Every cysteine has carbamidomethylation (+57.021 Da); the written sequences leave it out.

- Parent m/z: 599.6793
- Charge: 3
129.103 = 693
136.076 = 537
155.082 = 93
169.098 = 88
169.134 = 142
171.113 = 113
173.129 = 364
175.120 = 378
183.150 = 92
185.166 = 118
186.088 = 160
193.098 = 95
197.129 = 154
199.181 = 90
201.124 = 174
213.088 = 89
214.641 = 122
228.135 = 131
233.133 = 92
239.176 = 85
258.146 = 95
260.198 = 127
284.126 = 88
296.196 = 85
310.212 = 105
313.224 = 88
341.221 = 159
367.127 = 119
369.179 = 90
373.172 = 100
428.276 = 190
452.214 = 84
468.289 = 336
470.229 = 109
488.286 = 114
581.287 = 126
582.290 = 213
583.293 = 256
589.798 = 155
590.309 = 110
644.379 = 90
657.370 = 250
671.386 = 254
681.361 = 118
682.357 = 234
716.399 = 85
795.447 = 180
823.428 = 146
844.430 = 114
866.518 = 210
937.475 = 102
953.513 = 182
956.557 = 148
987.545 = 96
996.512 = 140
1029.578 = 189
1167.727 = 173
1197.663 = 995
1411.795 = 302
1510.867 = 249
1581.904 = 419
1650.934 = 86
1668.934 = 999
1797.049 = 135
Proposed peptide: KSAVEDVTVVILDRPR
Match confidence: 99%
Elemental formula: C78H137N23O25 | Theoretical neutral mass: 1796.0156 Da | Precursor mass error: +0.3 ppm | Bonds covered: 8 of 15 | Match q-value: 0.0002 | Protein: Fructose-1,6-bisphosphatase (glpX, A0ABY3YZG8) | Species: Streptomyces rimosus | Observed mass: 1796.016 Da | Order not fixed by the main ion series: V7-D13, R14-P15
Fragment matches:
1668.934: y15
1581.904: y14
175.120: y1
1411.795: y12
1510.867: y13
428.276: y3
1167.727: y10
214.641: y3++
258.146: b5++
1650.934: y15-H2O

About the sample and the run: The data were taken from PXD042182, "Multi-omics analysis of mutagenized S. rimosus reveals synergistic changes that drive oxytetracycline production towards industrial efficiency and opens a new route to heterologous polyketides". Sample origin: Streptomyces rimosus subsp. rimosus. Sample conditions: material: cells. The enzyme used for digestion was trypsin. The measurements were made on Q Exactive HF. Note that fragments of known charge are reported as if singly charged.